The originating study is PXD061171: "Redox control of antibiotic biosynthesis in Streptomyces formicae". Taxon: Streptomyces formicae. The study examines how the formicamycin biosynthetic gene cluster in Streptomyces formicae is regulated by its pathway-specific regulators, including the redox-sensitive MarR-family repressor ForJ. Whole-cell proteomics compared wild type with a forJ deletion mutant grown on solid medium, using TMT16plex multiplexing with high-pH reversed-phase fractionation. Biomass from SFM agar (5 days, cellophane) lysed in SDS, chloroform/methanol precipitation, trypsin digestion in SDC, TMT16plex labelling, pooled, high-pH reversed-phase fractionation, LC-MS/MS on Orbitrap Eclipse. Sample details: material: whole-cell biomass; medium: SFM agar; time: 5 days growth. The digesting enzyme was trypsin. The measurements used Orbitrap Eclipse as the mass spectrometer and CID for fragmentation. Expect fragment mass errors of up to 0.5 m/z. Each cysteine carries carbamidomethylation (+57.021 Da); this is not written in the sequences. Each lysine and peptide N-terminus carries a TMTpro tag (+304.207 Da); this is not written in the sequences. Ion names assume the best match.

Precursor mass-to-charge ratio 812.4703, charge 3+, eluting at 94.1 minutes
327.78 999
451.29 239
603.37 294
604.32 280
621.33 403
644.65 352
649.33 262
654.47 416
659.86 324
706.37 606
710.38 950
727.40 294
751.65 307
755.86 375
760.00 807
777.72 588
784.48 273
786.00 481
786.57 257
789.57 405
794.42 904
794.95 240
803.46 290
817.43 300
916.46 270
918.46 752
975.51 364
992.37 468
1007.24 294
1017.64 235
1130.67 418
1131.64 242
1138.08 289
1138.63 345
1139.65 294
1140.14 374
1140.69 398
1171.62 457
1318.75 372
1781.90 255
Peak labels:
  654.47 y5
  327.78 y5++
  710.38 y13++
  916.46 y18++
  1017.64 b8
  1130.67 b9 +L
  1781.90 b16
  789.57 b14-H2O++
  1131.64 b9 M+1
What it could be:
* LADALSAALPEAAPADPLLRR: 0.60
* something else: 0.40